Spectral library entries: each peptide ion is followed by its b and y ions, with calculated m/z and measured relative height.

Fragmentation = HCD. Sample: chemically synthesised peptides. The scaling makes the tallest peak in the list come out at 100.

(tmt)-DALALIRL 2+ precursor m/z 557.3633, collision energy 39
132.102:4 <y1>
288.203:11 <y2>
345.197:30 <b1>
401.287:4 <y3>
416.234:20 <b2>
491.816:22 <b7²⁺>
514.371:2 <y4>
529.318:33 <b3>
585.408:11 <y5>
600.355:100 <b4>
698.492:9 <y6>
713.440:85 <b5>
769.529:39 <y7>
826.524:17 <b6>

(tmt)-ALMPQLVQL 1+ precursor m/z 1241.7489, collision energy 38
260.160:2 <y2>
301.207:56 <b1>
414.291:100 <b2>
545.332:72 <b3>
642.385:3 <b4>
697.424:1 <y6>
770.443:28 <b5>
883.527:12 <b6>
982.596:3 <b7>

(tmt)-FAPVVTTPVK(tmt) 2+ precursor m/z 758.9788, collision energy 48
376.276:48 <y1>
377.239:100 <b1>
448.276:52 <b2>
475.344:7 <y2>
545.328:6 <b3>
572.397:34 <y3>
644.397:15 <b4>
673.445:5 <y4>
743.465:5 <b5>
774.492:3 <y5>
844.513:2 <b6>
873.561:1 <y6>

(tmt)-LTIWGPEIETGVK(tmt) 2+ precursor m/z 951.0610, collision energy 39
343.254:53 <b1>
376.276:41 <y1>
444.302:100 <b2>
475.344:9 <y2>
532.366:25 <y3>
557.386:52 <b3>
633.413:31 <y4>
743.465:20 <b4>
762.456:17 <y5>
800.487:19 <b5>
875.540:10 <y6>
1004.583:3 <y7>
1026.582:11 <b7>
1101.635:15 <y8>
1139.666:4 <b8>
1158.657:22 <y9>
1268.709:3 <b9>
1344.736:11 <y10>
1426.778:2 <b11>
1457.820:2 <y11>
1558.868:2 <y12>

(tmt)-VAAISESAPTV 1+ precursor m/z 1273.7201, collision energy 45
219.134:5 <y2>
316.187:2 <y3>
329.239:74 <b1>
400.276:100 <b2>
471.313:69 <b3>
584.397:16 <b4>
671.429:10 <b5>
800.472:3 <b6>

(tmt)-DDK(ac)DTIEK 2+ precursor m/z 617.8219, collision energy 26
147.113:54 <y1>
276.155:81 <y2>
345.197:10 <b1>
389.239:15 <y3>
423.706:43 <b5²⁺>
460.224:29 <b2>
490.287:63 <y4>
630.330:15 <b3>
745.357:100 <b4>
775.420:13 <y6>
846.404:81 <b5>
959.488:63 <b6>
1088.531:62 <b7>

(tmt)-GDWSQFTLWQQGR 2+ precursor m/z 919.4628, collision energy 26
175.119:12 <y1>
232.140:7 <y2>
287.192:8 <b1>
360.199:9 <y3>
402.219:100 <b2>
488.258:11 <y4>
588.298:15 <b3>
674.337:19 <y5>
675.330:15 <b4>
787.421:11 <y6>
803.389:21 <b5>
888.469:19 <y7>
950.457:19 <b6>
1035.537:18 <y8>
1051.505:15 <b7>
1163.596:11 <y9>
1164.589:34 <b8>
1250.628:17 <y10>
1350.668:17 <b9>
1436.707:59 <y11>
1478.727:12 <b10>
1551.734:4 <y12>

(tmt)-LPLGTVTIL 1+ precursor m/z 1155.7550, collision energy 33
245.186:1 <y2>
343.254:100 <b1>
440.307:14 <b2>
553.391:28 <b3>
610.413:21 <b4>
711.460:46 <b5>
810.529:39 <b6>
813.508:27 <y8>
911.576:47 <b7>
1024.660:20 <b8>

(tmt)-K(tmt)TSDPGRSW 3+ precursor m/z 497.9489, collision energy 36
205.097:3 <y1>
292.129:3 <y2>
294.218:2 <b1²⁺>
344.742:1 <b2²⁺>
388.258:2 <b3²⁺>
445.771:100 <b4²⁺>
494.297:1 <b5²⁺>
522.808:4 <b6²⁺>
602.305:66 <y5>
890.535:1 <b4>

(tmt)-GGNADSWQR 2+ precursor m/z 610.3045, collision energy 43
175.119:85 <y1>
287.192:6 <b1>
303.178:7 <y2>
344.213:7 <b2>
458.256:23 <b3>
529.293:18 <b4>
576.289:100 <y4>
644.320:96 <b5>
691.316:7 <y5>
731.352:52 <b6>
917.431:8 <b7>